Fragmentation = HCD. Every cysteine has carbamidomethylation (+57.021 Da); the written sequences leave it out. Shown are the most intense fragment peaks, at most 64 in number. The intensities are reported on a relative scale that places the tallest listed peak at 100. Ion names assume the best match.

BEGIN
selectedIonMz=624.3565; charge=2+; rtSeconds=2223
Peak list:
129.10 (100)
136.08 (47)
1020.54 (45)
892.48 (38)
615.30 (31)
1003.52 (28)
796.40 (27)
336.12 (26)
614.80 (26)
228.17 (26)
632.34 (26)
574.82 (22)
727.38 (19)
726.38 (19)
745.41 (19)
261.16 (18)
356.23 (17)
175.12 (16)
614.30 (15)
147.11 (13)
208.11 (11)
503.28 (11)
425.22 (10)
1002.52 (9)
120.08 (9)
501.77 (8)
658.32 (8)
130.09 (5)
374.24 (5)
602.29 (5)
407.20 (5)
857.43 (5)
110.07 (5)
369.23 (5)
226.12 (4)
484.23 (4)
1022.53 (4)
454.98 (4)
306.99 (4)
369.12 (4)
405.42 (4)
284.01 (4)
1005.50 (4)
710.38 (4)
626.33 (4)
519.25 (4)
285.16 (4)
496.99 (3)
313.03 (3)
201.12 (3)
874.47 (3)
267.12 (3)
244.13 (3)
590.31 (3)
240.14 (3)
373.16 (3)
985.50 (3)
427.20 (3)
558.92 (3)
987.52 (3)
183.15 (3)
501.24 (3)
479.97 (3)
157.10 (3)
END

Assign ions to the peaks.
129.10 y1-H2O; 1020.54 y8; 892.48 y7; 615.30 y5-NH3; 1003.52 y8-NH3; 228.17 b2; 261.16 y2; 356.23 b3; 147.11 y1; 503.28 y4; 120.08 imm. F; 501.77 y8-H2O^2+; 130.09 y1-NH3; 374.24 y3; 519.25 internal FLEE; 874.47 b7; 244.13 y2-NH3

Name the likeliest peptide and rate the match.
KVQFLEELNK - highly likely; alternatively VKQFLEELNK - less likely

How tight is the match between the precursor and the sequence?
The m/z calculates to 624.3533, so the error is +5.1 ppm.

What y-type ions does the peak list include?
y1, y2, y3, y4, y7 and y8.

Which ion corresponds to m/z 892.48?
m/z 892.48 = y7; the last 7 residues (FLEELNK), charge 1+.